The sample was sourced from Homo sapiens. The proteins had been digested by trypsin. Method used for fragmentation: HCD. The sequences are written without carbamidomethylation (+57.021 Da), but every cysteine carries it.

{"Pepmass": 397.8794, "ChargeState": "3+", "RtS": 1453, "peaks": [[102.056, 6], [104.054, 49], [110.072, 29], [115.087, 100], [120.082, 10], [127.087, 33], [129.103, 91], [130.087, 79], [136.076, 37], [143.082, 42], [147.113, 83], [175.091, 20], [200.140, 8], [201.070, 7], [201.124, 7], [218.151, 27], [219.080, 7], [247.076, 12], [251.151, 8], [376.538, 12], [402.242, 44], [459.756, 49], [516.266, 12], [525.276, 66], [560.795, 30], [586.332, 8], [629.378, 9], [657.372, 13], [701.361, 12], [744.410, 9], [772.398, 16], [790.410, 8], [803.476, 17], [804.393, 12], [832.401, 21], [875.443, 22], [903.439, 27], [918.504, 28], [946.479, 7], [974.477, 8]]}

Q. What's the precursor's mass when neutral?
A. 1190.616 Da = 3 × (m/z − 1.00728).

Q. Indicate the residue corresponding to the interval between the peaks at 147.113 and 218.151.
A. For a gap of 71.038, the match is alanine (A), with residue mass 71.037.

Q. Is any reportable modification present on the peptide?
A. No, none.

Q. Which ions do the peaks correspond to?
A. M immonium at 104.05, a2 at 115.09, y1-H2O at 129.10, y1-NH3 at 130.09, b2 at 143.08, y1 at 147.11, y2-H2O at 200.14, y2-NH3 at 201.12, y2 at 218.15, int. MD-CO at 219.08, int. MD at 247.08, y8(2+) at 402.24, y9(2+) at 459.76, y10-H2O(2+) at 516.27, y10(2+) at 525.28, y11(2+) at 560.80, y8 at 803.48, a9 at 875.44, b9 at 903.44, y9 at 918.50, a10 at 946.48, b10 at 974.48

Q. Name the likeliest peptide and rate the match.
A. AAMDSARLSAAK (confident)

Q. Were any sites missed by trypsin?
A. Yes; the enzyme missed 1, after R7.

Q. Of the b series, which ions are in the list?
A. b2, b9 and b10.

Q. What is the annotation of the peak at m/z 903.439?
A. At m/z 903.439 the ion is b9, which denotes the first 9 residues (AAMDSARLS), charge 1+.